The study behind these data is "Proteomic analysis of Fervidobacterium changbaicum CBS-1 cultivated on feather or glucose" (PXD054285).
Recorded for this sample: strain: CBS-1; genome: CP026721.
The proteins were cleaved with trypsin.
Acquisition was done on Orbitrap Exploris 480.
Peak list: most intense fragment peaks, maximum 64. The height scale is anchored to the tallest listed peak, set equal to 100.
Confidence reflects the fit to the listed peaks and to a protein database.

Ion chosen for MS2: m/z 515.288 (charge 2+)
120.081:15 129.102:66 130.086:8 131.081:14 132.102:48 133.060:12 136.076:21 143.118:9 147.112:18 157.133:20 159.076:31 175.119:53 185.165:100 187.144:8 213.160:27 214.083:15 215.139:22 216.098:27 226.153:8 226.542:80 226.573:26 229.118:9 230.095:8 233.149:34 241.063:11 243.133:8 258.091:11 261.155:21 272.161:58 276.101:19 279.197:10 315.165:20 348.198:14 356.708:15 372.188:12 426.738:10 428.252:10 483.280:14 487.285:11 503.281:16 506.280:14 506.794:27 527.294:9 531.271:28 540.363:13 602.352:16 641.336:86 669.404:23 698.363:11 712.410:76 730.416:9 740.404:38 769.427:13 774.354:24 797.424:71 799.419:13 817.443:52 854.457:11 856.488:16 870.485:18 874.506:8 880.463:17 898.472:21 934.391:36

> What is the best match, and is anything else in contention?
AIRGENVGTL
Confidence: near certain, 99%

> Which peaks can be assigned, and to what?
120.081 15 ?
129.102 66 ?
130.086 8 ?
131.081 14 ?
132.102 48 y1
133.060 12 ?
136.076 21 ?
143.118 9 ?
147.112 18 ?
157.133 20 a2
159.076 31 ?
175.119 53 ?
185.165 100 ?
187.144 8 ?
213.160 27 ?
214.083 15 ?
215.139 22 y2-H2O
216.098 27 ?
226.153 8 ?
226.542 80 ?
226.573 26 ?
229.118 9 ?
230.095 8 ?
233.149 34 y2
241.063 11 ?
243.133 8 ?
258.091 11 ?
261.155 21 ?
272.161 58 y3-H2O
276.101 19 ?
279.197 10 ?
315.165 20 ?
348.198 14 ?
356.708 15 ?
372.188 12 int NVGT
426.738 10 ?
428.252 10 ?
483.280 14 ?
487.285 11 ?
503.281 16 y5
506.280 14 parent-H2O²⁺
506.794 27 ?
527.294 9 b5
531.271 28 ?
540.363 13 ?
602.352 16 ?
641.336 86 b6
669.404 23 ?
698.363 11 ?
712.410 76 a7
730.416 9 ?
740.404 38 b7
769.427 13 a8
774.354 24 ?
797.424 71 b8
799.419 13 ?
817.443 52 ?
854.457 11 ?
856.488 16 ?
870.485 18 ?
874.506 8 ?
880.463 17 b9-H2O
898.472 21 b9
934.391 36 ?